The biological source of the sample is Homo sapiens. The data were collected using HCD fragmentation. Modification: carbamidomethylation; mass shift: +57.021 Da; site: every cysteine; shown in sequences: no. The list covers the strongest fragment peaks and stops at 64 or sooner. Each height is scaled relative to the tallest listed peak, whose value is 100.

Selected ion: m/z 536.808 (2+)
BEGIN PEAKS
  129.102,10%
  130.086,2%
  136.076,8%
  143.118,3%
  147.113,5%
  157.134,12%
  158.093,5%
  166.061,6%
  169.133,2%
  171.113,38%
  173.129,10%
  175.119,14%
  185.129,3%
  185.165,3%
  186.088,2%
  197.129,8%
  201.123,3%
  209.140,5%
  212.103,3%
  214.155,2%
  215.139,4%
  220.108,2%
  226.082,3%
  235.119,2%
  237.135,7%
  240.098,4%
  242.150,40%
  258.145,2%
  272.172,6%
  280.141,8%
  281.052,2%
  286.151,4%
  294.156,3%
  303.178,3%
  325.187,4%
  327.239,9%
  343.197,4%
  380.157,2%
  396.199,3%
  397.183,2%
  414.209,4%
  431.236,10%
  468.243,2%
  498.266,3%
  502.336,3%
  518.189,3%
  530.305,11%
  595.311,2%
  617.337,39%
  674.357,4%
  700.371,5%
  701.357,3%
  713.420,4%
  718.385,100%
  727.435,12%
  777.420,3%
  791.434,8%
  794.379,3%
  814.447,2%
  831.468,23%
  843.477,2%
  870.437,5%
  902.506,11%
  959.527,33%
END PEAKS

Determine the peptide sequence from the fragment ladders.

The uncharged mass of the precursor at m/z 536.808 (2+) is 1071.601 Da.

The y series goes from the C-terminus, and its starting value is water plus a proton (19.018):
y1 175.119: +156.101 = R
y2 303.178: +128.059 = Q
y3 431.236: +128.058 = Q
y4 530.305: +99.069 = V
y5 617.337: +87.032 = S
y6 718.385: +101.048 = T
y7 831.468: +113.083 = L/I
y8 902.506: +71.038 = A
y9 959.527: +57.021 = G
From the last y ion to the whole peptide (MH+): 113.08 = L/I

b series, read from the N-terminus, starting from a proton (1.007):
b2 171.113: +170.106 = possibly A + V, or G + L/I (order not shown)
b3 242.150: +71.037 = A

Peptide matched to the spectrum: LGAITSVQQR, computed mass 1071.604 Da. Telling L from I takes more than these masses.

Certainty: 99%
Fragment ions:
- 143.118: a2+
- 157.134: internal AI-CO
- 158.093: y1-NH3+
- 171.113: b2+
- 175.119: y1+
- 185.129: internal AI
- 197.129: internal IT-H2O
- 214.155: a3+
- 215.139: internal IT
- 242.150: b3+
- 286.151: y2-NH3+
- 303.178: y2+
- 343.197: internal GAIT
- 414.209: y3-NH3+
- 431.236: y3+
- 530.305: y4+
- 617.337: y5+
- 700.371: y6-H2O+
- 701.357: y6-NH3+
- 718.385: y6+
- 814.447: y7-NH3+
- 831.468: y7+
- 902.506: y8+
- 959.527: y9+